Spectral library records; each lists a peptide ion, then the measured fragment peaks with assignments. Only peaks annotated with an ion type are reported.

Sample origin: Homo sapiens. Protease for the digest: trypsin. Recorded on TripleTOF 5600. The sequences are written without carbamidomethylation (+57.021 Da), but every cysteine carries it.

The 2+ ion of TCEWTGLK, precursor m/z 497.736
86.10 -> I=131 <imm(L/I)>
147.11 -> I=65 <y(1)>
234.09 -> I=82 <a(2)>
260.19 -> I=78 <y(2)>
262.08 -> I=183 <b(2)>
317.22 -> I=198 <y(3)>
418.27 -> I=164 <y(4)>
447.21 -> I=86 <y(7)^2+>
587.32 -> I=65 <y(5)-NH3>
604.35 -> I=281 <y(5)>
715.38 -> I=200 <y(6)-H2O>
733.39 -> I=1000 <y(6)>
876.39 -> I=62 <y(7)-NH3>
Match confidence: 99%

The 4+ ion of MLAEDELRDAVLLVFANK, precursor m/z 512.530
129.10 -> I=129 <y(1)-H2O>
217.13 -> I=510 <a(2)>
244.13 -> I=96 <y(2)-NH3>
261.16 -> I=212 <y(2)>
316.17 -> I=129 <b(3)>
479.25 -> I=1000 <y(4)>
537.25 -> I=241 <b(9)^2+>
572.76 -> I=297 <b(10)^2+>
578.33 -> I=738 <y(5)>
678.84 -> I=247 <b(12)^2+>
691.41 -> I=391 <y(6)>
801.96 -> I=97 <y(14)^2+>
804.49 -> I=129 <y(7)>
958.48 -> I=93 <b(8)>
1073.50 -> I=129 <b(9)>
1144.54 -> I=508 <b(10)>
1243.60 -> I=701 <b(11)>
1356.68 -> I=277 <b(12)>
Match confidence: 99%

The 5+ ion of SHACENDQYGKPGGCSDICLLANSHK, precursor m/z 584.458
84.05 -> I=164 <imm(E-H2O)>
86.10 -> I=177 <imm(L/I)>
110.07 -> I=198 <imm(H)>
129.10 -> I=356 <y(1)-H2O>
133.04 -> I=212 <imm(C(cam))>
136.08 -> I=695 <imm(Y)>
186.12 -> I=274 <int. GK>
225.10 -> I=821 <b(2)>
244.09 -> I=168 <int. EN>
274.12 -> I=188 <int. IC>
296.14 -> I=395 <b(3)>
371.21 -> I=150 <y(3)>
407.65 -> I=249 <b(7)^2+>
456.17 -> I=771 <b(4)>
471.75 -> I=159 <y(8)^2+>
485.25 -> I=225 <y(4)>
538.28 -> I=146 <y(5)-H2O>
556.29 -> I=851 <y(5)>
574.20 -> I=463 <int. PGGCSD>
605.30 -> I=154 <y(17)^3+>
659.66 -> I=256 <y(18)^3+>
669.37 -> I=685 <y(6)>
699.26 -> I=360 <b(6)>
782.45 -> I=438 <y(7)>
796.27 -> I=151 <b(7)-H2O>
814.28 -> I=434 <b(7)>
814.89 -> I=1000 <y(15)^2+>
925.33 -> I=168 <b(8)-NH3>
942.35 -> I=191 <b(8)>
942.48 -> I=417 <y(8)>
Match confidence: 99%